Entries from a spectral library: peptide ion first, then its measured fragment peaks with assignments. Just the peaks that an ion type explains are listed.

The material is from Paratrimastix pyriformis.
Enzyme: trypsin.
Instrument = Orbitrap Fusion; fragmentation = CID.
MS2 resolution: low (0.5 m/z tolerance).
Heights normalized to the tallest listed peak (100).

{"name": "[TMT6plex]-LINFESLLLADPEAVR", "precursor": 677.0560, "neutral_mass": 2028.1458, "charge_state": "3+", "MZ": [474.35,492.30,514.79,524.02,571.34,572.41,580.43,627.88,636.96,668.28,686.26,687.28,730.07,757.29,846.47,870.57,871.65,878.60,915.46,928.17,983.52,1046.55,1047.35,1159.72], "height": [2,2,20,16,39,7,95,3,100,6,24,6,2,47,4,19,5,5,5,10,3,7,2,3], "assignment": ["y4","y9++","b7-H2O++","b7++","y5","y5 isotope","b8++","b9-H2O++","b9++","y6-H2O","y6","y6 isotope","b11++","y7","b5","y8","y8 isotope","b14++","b6-H2O","b15++","y9","b7","b7 isotope","b8"]}
Confidence in the match: very strong, 99%